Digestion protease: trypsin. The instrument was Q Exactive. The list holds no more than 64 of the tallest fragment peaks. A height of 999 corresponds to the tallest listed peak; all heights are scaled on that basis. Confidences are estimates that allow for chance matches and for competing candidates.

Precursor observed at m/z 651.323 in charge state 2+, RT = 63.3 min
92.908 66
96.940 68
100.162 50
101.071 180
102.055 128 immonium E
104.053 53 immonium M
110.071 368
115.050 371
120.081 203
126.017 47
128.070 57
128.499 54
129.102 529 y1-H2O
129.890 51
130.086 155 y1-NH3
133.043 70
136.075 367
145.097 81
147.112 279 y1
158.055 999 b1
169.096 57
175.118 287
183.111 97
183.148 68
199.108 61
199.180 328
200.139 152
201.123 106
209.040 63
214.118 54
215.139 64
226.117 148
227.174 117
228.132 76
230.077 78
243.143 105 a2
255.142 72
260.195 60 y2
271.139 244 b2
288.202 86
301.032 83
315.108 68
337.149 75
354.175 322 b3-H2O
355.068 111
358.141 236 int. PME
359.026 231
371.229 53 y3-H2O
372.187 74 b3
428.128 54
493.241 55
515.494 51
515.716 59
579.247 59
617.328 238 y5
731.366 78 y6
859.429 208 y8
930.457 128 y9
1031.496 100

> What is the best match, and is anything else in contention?
[Carbamyl]-NITAGANPMEIK - highly likely, 90%

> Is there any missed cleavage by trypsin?
Missed sites: 0.